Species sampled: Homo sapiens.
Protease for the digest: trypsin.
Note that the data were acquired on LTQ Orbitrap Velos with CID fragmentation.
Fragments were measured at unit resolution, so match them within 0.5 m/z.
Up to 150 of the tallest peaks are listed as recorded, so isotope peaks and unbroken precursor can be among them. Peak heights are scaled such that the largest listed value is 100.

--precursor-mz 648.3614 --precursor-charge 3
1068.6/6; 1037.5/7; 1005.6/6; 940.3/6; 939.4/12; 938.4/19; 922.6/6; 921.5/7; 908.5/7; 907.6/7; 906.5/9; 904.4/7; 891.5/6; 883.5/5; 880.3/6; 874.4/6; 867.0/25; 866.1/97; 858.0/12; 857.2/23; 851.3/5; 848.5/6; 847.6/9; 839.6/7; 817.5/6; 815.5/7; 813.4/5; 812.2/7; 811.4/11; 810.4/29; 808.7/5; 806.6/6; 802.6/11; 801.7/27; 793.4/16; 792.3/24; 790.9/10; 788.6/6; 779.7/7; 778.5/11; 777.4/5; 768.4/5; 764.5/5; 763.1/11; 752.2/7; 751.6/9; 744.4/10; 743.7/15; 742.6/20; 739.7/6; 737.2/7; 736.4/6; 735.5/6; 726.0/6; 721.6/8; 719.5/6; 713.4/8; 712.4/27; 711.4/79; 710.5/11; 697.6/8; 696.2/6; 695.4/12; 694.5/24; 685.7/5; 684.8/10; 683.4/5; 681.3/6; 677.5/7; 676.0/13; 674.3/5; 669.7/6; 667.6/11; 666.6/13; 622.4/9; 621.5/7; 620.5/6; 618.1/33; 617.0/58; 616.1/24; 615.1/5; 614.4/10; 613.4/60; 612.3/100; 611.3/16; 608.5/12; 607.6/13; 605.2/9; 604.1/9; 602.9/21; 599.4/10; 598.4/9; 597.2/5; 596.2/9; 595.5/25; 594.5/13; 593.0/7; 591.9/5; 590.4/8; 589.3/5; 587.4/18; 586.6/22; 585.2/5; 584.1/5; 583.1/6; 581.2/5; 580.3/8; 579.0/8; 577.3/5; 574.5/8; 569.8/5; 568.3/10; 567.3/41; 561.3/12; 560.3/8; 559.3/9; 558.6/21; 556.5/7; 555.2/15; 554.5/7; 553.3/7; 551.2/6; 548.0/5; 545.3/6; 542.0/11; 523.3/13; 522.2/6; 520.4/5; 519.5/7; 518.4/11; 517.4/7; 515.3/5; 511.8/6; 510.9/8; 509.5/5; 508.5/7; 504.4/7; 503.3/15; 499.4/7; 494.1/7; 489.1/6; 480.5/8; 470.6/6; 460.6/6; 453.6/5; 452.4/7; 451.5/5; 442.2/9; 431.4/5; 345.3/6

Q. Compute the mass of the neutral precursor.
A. With 1.00728 as the proton mass, (m/z − 1.00728) × 3 = 1942.062 Da.

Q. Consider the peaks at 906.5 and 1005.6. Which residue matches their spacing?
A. The difference is 99.1, which corresponds to valine (V), residue mass 99.1.

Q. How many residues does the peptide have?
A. Residues: 17.

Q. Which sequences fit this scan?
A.
1) VLEDGK[+8.0142]QQVQVVGLQER[+10.0083] (prob. 0.99)

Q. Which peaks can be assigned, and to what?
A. 612.3 [y5] | 866.1 [y15++] | 711.4 [y6] | 617.0 [b11++] | 567.3 [b10++] | 810.4 [y7] | 801.7 [y14++] | 712.4 [y6 isotope] | 503.3 [b9++] | 555.2 [y4] | 666.6 [b12++] | 811.4 [y7 isotope] | 778.5 [b7] | 751.6 [b14++] | 442.2 [y3] | 906.5 [b8] | 1037.5 [y9] | 1005.6 [b9]

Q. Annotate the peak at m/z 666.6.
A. The peak at m/z 666.6 is b12++: the first 12 residues (VLEDGKQQVQVV), charge 2+.

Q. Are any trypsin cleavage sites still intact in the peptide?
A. Count: 0.